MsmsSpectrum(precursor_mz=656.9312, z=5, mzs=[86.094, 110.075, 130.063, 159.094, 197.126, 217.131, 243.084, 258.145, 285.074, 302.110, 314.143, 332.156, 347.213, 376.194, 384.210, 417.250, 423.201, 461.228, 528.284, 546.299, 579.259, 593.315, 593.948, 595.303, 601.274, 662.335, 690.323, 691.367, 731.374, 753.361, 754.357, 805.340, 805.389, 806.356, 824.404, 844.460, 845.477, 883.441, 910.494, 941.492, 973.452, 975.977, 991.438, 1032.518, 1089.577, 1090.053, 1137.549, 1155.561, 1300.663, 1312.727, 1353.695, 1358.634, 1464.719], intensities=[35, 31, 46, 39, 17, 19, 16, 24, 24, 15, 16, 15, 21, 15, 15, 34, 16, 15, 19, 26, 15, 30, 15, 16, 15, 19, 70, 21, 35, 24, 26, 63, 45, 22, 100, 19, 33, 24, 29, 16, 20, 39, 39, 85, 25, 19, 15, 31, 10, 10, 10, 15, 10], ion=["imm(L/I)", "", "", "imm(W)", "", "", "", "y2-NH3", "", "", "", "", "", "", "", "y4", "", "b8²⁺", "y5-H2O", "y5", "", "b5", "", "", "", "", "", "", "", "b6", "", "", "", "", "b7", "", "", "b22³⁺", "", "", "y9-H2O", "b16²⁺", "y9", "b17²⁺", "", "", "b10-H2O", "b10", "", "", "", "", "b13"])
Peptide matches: {"AVVHWC[+57.0215]APFSPVLHYWLLLWDGSEAAQK": "90%"}
Precursor error: -4.0 ppm
Matched intensity: 43%
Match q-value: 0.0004
Protein match: LRRN4 C-terminal-like protein (LRRN4CL, Q8ND94)
Protein positions: 100-127
Species: Homo sapiens
Order not fixed by the main ion series: A1-W5, F9-S10, P11-L13, H14-W16, W20-G22, A25-K28

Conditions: The sample was obtained from Homo sapiens. Digestion: trypsin. MS used: TripleTOF 5600.